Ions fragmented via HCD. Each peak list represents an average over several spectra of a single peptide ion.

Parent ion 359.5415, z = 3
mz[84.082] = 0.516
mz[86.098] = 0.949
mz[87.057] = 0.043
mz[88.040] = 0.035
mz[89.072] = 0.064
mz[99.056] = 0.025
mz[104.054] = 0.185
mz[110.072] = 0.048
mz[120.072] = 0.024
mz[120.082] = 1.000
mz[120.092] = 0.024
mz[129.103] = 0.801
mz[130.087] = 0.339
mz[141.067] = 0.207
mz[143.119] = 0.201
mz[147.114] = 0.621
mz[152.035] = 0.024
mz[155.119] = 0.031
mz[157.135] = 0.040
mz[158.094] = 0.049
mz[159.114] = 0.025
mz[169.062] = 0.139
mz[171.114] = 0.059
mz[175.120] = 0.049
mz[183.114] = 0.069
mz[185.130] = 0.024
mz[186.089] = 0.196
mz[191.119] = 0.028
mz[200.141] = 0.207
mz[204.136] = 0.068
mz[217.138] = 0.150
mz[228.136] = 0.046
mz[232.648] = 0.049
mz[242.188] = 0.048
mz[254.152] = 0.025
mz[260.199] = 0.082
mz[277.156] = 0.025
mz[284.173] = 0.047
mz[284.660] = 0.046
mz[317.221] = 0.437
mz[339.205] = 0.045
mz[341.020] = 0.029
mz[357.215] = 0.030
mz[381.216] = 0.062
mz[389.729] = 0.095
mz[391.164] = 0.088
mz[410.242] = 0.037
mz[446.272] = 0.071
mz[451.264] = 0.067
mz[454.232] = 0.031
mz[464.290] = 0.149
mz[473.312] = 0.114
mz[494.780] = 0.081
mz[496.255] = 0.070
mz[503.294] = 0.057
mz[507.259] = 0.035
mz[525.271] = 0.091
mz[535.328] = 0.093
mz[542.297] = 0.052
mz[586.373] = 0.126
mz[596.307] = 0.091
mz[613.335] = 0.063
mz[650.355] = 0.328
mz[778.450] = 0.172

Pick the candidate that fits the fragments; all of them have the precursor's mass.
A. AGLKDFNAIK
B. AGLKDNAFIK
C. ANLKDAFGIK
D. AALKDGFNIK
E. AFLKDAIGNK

C, ANLKDAFGIK. b and y ions matched to peaks: 3 for A, 4 for B, 15 for C, 3 for D and 2 for E.

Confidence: high
Labelled peaks:
* 120.082 = F immonium
* 86.098 = L/I immonium
* 129.103 = y1-H2O
* 147.114 = y1
* 84.082 = K-NH3 immonium
* 317.221 = y3
* 130.087 = y1-NH3
* 650.355 = y6
* 200.141 = internal NL-CO
* 143.119 = internal GI-CO
* 186.089 = b2
* 778.450 = y7
* 464.290 = y4
* 169.062 = b2-NH3
* 389.729 = y7++
* 535.328 = y5
* 596.307 = b6-NH3
* 525.271 = b5-NH3
* 391.164 = internal DAFG
* 260.199 = y2
* 494.780 = y9-NH3++
* 446.272 = y8++
* 613.335 = b6
* 381.216 = y7-NH3++
* 171.114 = internal GI
* 503.294 = y9++
* 542.297 = b5
* 232.648 = y4++
* 158.094 = a2
* 242.188 = y2-H2O
* 228.136 = internal NL
* 87.057 = N immonium
* 410.242 = b4-NH3
* 88.040 = D immonium
* 357.215 = internal LKD
* 159.114 = y3++